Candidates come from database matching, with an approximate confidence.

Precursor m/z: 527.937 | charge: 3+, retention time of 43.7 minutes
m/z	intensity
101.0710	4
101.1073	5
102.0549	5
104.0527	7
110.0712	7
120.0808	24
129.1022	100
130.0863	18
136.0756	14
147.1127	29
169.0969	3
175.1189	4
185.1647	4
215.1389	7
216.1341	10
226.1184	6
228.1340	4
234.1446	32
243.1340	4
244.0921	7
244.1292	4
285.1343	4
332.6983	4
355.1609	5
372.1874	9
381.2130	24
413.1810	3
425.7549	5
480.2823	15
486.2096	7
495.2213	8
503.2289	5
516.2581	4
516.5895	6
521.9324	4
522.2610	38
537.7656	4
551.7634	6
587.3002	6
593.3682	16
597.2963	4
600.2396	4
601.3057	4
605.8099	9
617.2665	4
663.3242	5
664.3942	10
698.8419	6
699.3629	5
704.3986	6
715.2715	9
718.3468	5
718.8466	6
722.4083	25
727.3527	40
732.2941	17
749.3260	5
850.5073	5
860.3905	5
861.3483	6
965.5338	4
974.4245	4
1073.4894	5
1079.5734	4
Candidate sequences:
  KGADMNDKEIVFSK | very strong, 99%
Modifications: none
Calculated mass: 1580.7868 Da
Explained intensity: 82%
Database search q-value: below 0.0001
Assigned peaks:
147.11,y1
234.14,y2
381.21,y3
480.28,y4
593.37,y5
722.41,y6
850.51,y7
425.75,y7++
965.53,y8
1079.57,y9
605.81,y10++
663.32,y11++
698.84,y12++
727.35,y13++
372.19,b4
503.23,b5
617.27,b6
732.29,b7
860.39,b8
495.22,b9++
551.76,b10++
718.35,b13++
129.10,y1-H2O
130.09,y1-NH3
216.13,y2-H2O
704.40,y6-H2O
597.30,y10-NH3++
718.85,y13-NH3++
169.10,b2-NH3
120.08,b3-H2O++
355.16,b4-NH3
600.24,b6-NH3
715.27,b7-NH3
101.11,a1
521.93,prec-H2O+++
522.26,prec-NH3+++
215.14,internal EI-CO
243.13,internal EI
244.09,internal GAD
244.13,internal DK
102.05,immonium E
104.05,immonium M

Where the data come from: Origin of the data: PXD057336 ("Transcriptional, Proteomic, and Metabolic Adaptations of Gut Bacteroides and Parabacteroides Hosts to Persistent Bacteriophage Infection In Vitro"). Digestion enzyme: trypsin. Fragmentation was carried out by HCD, with Orbitrap Exploris 480 as the instrument.